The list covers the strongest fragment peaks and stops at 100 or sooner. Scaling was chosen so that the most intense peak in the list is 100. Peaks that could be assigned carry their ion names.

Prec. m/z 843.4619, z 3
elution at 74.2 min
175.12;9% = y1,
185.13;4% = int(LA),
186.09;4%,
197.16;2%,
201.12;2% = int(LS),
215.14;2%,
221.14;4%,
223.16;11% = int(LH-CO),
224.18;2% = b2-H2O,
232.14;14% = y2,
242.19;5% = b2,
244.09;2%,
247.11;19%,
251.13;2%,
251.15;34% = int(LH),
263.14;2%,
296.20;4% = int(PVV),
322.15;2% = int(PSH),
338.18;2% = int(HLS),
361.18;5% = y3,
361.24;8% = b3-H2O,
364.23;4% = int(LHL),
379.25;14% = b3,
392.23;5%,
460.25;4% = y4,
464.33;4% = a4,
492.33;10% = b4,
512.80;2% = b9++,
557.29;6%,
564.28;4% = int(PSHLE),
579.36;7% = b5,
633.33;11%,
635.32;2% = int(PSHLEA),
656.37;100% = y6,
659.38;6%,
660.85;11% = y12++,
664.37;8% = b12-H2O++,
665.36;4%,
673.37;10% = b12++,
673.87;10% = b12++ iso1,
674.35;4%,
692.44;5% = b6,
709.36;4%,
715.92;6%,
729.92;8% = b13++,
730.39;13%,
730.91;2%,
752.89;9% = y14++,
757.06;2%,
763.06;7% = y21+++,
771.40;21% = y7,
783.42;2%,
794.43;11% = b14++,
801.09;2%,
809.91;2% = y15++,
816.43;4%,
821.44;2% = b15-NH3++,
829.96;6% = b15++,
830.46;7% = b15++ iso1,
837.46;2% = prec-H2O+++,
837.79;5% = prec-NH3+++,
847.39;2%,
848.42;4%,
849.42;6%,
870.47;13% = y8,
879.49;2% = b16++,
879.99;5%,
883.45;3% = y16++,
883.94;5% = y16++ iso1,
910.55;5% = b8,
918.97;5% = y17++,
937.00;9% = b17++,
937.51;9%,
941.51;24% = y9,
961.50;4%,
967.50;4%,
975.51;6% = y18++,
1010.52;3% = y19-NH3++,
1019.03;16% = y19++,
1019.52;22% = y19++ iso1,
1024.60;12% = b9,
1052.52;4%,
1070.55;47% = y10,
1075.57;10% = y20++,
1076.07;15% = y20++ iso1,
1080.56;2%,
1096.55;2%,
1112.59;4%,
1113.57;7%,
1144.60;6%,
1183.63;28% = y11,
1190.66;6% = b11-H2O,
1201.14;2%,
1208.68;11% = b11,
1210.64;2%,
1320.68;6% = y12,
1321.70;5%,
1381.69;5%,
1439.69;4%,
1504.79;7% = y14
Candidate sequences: {"KLHLSLAFNPSHLEAVDPVVEGR": "99%"}
Modified residues: none | Elemental formula: C114H182N32O33 | Error: +3.6 ppm | Cleavages seen: 19 of 22 | Precursor neutral mass: 2527.364 Da

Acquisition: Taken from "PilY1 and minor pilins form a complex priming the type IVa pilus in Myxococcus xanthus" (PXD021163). Sample organism: Myxococcus xanthus DK 1622. Experimental condition: strain: DK1622 derivative. Protease for the digest: trypsin. Spectrometer: Q Exactive.